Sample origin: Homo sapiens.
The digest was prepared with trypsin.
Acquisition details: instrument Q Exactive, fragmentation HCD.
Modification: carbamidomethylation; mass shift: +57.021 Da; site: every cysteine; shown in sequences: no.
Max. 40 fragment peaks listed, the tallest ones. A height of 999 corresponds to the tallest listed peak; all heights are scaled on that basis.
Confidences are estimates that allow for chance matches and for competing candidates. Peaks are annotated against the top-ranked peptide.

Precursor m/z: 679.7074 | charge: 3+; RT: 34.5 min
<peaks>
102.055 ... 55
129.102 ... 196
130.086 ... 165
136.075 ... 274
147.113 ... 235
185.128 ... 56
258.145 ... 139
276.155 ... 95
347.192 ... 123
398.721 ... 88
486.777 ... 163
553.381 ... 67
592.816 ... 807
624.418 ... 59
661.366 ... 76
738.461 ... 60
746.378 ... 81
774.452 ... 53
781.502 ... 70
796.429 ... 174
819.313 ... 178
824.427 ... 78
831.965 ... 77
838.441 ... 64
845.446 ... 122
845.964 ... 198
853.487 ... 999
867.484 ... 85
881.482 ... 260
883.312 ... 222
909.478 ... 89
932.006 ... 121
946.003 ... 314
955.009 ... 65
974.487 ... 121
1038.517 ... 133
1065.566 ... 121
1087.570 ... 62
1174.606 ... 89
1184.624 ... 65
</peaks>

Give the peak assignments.
853.49 b8, 592.82 y11 2+, 946.00 b18 2+, 881.48 b17 2+, 147.11 y1, 845.96 b16 2+, 129.10 y1-H2O, 796.43 b15 2+, 130.09 y1-NH3, 486.78 y9 2+, 258.15 y2-H2O, 347.19 y3, 1065.57 b10, 276.16 y2, 553.38 b5, 1184.62 y11, 1087.57 y10, 738.46 b7, 624.42 b6, 185.13 int LA, 102.06 immonium E

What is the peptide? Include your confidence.
1. ARIVLANDPDADRLAVAEK | very strong, 99%